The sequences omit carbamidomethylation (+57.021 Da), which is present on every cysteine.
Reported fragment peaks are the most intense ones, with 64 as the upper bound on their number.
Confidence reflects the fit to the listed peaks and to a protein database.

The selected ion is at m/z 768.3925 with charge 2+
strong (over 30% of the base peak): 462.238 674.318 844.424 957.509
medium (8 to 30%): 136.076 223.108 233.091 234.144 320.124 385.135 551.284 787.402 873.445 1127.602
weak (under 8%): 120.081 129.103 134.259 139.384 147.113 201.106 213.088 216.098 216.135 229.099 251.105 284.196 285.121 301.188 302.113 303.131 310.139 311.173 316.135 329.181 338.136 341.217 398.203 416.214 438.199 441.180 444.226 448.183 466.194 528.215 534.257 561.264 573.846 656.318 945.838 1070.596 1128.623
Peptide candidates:
1. YSSAGILGIPDPMSK (confidence 0.99)
Modified residues: none
Formula: C68H110N16O22S
Monoisotopic mass: 1534.7701 Da
Precursor mass error: +0.2 ppm
Measured neutral mass: 1534.770 Da
Identified fragments:
- 129.103: y(1)-H2O+
- 136.076: immonium Y
- 147.113: y(1)+
- 201.106: int PM-CO
- 213.088: int PD
- 216.098: int SAG
- 216.135: y(2)-H2O+
- 223.108: a(2)+
- 229.099: int PM
- 233.091: b(2)-H2O+
- 234.144: y(2)+
- 251.105: b(2)+
- 284.196: int GIL
- 303.131: int SSAG
- 310.139: a(3)+
- 316.135: int PMS
- 320.124: b(3)-H2O+
- 329.181: int SAGI
- 338.136: b(3)+
- 341.217: int GILG
- 438.199: a(5)+
- 441.180: int PDPM
- 444.226: y(4)-H2O+
- 448.183: b(5)-H2O+
- 462.238: y(4)+
- 466.194: b(5)+
- 528.215: int PDPMS
- 561.264: b(6)-H2O+
- 674.318: y(6)+
- 787.402: y(7)+
- 844.424: y(8)+
- 957.509: y(9)+
- 1070.596: y(10)+

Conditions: Species listed for the study: Spodoptera frugiperda and Trichoplusia ni. Proteolysis: trypsin. Processing: isotope clusters collapsed and converted to charge 1; other peaks left as measured.